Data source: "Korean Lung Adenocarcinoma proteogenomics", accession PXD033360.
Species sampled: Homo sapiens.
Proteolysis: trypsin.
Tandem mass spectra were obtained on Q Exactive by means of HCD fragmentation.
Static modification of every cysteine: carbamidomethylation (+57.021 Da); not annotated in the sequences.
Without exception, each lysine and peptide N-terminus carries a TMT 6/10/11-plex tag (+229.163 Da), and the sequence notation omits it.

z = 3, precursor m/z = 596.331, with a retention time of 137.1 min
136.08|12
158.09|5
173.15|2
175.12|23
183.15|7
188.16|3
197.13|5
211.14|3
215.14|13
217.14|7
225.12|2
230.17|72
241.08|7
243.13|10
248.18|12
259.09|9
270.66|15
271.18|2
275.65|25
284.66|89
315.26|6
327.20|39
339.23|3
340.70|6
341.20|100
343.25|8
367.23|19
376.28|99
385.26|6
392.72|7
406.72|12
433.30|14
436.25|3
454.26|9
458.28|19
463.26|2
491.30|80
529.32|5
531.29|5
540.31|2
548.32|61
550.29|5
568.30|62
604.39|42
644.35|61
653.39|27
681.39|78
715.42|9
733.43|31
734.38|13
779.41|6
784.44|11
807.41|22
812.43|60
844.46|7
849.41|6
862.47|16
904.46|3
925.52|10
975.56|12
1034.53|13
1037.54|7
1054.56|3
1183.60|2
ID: HSNLMLEELDK
Probability: 99%
Calculated mass: 1785.9701 Da; Share of listed intensity explained: 70%; Organism: Homo sapiens; Measured neutral mass: 1785.971 Da
Matched peaks: {"internal-LE-CO": 215.14, "internal-LE-H2O": 225.12, "whole tag": 230.17, "internal-EE-H2O": 241.08, "internal-LE": 243.13, "internal-EE": 259.09, "b3-H2O++": 275.65, "b3++": 284.66, "a1": 339.23, "b4++": 341.20, "b1": 367.23, "y1": 376.28, "b5++": 406.72, "b2-H2O": 436.25, "b2": 454.26, "b6++": 463.26, "y2": 491.30, "a3": 540.31, "b3-H2O": 550.29, "b3": 568.30, "y3": 604.39, "a4": 653.39, "b4": 681.39, "y4-H2O": 715.42, "y4": 733.43, "a5": 784.44, "b5": 812.43, "y5-H2O": 844.46, "y5": 862.47, "b6": 925.52, "y6": 975.56, "b7": 1054.56, "b8": 1183.60}